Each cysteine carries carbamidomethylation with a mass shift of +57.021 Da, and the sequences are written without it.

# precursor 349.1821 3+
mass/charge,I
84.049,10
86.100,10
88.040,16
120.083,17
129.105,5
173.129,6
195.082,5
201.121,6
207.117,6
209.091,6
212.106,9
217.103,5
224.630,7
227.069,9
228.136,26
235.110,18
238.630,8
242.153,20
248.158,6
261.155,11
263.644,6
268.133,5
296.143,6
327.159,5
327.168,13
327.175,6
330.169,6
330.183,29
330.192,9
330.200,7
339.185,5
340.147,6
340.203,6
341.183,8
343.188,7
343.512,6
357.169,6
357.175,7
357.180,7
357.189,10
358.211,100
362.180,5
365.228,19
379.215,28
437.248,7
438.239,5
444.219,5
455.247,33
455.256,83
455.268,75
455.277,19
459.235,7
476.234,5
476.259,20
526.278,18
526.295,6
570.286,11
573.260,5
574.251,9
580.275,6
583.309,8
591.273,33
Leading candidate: FSLQDPPNK (98%)
Modified residues: none | Theoretical neutral mass: 1044.5240 Da | Matched intensity: 48% | Bond coverage: 5 of 8 | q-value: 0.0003 | Taxon: Homo sapiens | Residues the ladder does not order: F1-S2, L3-Q4, N8-K9
Peak identities:
m/z 261.155: y2
m/z 358.211: y3
m/z 455.256: y4
m/z 228.136: y4^2+
m/z 570.286: y5
m/z 235.110: b2
m/z 476.259: b4
m/z 591.273: b5
m/z 341.183: y3-17
m/z 437.248: y4-18
m/z 438.239: y4-17
m/z 330.183: b3-18
m/z 573.260: b5-18
m/z 574.251: b5-17
m/z 207.117: a2
m/z 343.512: p-17^3+
m/z 357.180: internal-LQD
m/z 88.040: Imm-D
m/z 120.083: Imm-F

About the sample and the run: Source species: Homo sapiens. Tryptic digest of 4 µg cell lysate injected directly on a 2 m, 100 µm i.d. monolithic silica C18 capillary column; 8 h gradient at 500 nL/min; TripleTOF 5600; UniProt search, 1% FDR. Digested with trypsin. Instrument | TripleTOF 5600.